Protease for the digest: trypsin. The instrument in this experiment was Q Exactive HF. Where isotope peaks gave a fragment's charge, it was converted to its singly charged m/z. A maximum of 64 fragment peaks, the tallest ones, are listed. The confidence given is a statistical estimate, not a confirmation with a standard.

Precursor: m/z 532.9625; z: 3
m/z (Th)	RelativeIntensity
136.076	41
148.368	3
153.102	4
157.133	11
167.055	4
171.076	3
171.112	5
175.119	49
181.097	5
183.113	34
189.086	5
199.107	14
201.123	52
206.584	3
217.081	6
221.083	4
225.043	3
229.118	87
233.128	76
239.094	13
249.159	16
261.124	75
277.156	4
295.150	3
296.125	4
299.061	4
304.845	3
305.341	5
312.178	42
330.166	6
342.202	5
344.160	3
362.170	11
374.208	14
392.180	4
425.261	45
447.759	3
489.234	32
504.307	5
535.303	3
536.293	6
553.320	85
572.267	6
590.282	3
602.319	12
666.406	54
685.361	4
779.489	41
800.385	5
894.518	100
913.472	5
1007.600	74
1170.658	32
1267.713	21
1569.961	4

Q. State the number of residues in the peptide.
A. It contains 13 residues.

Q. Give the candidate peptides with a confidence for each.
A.
- LDTPYIDLLQIHR 99%

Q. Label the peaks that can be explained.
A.
136.076 → Y immonium
171.112 → internal-TP-CO
175.119 → y1
181.097 → internal-TP-H2O
189.086 → internal-DT-CO
199.107 → internal-TP
201.123 → a2
217.081 → internal-DT
229.118 → b2
233.128 → internal-PY-CO
249.159 → internal-YI-CO
261.124 → internal-PY
277.156 → internal-YI
295.150 → y2-NH3
312.178 → y2
330.166 → b3
342.202 → internal-IDL
344.160 → internal-TPY-H2O
362.170 → internal-TPY
374.208 → internal-PYI
392.180 → internal-YID
425.261 → y3
447.759 → y7^2
489.234 → internal-PYID
504.307 → y8^2
536.293 → y4-NH3
553.320 → y4
572.267 → b5-H2O
590.282 → b5
602.319 → internal-PYIDL
666.406 → y5
685.361 → b6-H2O
779.489 → y6
800.385 → b7-H2O
894.518 → y7
913.472 → b8-H2O
1007.600 → y8
1170.658 → y9
1267.713 → y10